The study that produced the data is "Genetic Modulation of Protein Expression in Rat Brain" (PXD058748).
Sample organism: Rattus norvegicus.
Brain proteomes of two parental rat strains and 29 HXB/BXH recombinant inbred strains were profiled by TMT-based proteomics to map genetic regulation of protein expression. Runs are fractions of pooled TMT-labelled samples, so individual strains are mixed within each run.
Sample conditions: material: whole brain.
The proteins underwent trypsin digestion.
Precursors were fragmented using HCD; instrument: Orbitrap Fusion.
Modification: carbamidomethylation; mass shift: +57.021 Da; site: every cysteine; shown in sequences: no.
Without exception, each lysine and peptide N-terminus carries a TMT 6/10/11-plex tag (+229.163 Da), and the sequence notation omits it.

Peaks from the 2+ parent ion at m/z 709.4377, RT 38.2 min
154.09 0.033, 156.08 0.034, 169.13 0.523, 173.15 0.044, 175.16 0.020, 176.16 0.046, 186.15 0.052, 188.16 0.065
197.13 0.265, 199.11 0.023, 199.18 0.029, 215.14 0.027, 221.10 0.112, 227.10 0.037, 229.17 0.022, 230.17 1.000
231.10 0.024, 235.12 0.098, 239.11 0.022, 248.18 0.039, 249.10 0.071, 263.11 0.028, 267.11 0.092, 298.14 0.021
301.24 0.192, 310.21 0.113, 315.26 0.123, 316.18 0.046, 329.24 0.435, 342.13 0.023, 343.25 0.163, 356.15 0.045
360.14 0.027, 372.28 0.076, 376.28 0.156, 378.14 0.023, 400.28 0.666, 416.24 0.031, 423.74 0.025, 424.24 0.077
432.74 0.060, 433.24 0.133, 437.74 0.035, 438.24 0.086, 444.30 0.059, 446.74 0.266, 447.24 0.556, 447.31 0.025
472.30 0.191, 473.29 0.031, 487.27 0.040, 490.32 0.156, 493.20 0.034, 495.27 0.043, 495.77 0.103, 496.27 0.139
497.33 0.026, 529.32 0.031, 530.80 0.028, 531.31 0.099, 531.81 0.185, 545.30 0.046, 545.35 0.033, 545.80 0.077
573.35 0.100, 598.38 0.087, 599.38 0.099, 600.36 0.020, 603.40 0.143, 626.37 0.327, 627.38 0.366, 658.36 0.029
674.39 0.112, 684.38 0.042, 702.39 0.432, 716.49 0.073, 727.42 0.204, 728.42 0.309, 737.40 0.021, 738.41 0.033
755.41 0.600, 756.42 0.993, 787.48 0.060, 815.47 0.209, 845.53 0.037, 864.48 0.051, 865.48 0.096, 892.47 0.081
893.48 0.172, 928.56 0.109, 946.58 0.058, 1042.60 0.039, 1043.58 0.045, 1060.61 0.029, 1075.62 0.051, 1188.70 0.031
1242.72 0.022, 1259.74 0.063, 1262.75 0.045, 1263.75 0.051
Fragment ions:
376.28 → y1 +K
490.32 → y2 +N
603.40 → y3 +L
716.49 → y4 +I
845.53 → y5 +E
946.58 → y6 +T
1075.62 → y7 +E
343.25 → b1 +L
472.30 → b2 +E
573.35 → b3 +T
702.39 → b4 +E
815.47 → b5 +I
928.56 → b6 +L
1042.60 → b7 +N
473.29 → y2-NH3
684.38 → b4-H2O
315.26 → a1
444.30 → a2
545.35 → a3
674.39 → a4
787.48 → a5
230.17 → whole tag
Top hit: LETEILNK 0.99
Theoretical neutral mass: 1416.8594 Da | Share of listed intensity explained: 27% | Cleavages seen: 7 of 7 | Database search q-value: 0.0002 | From protein: WD repeat-containing protein 44 (Wdr44, Q9R037) | Protein's organism: Rattus norvegicus | Observed mass: 1416.861 Da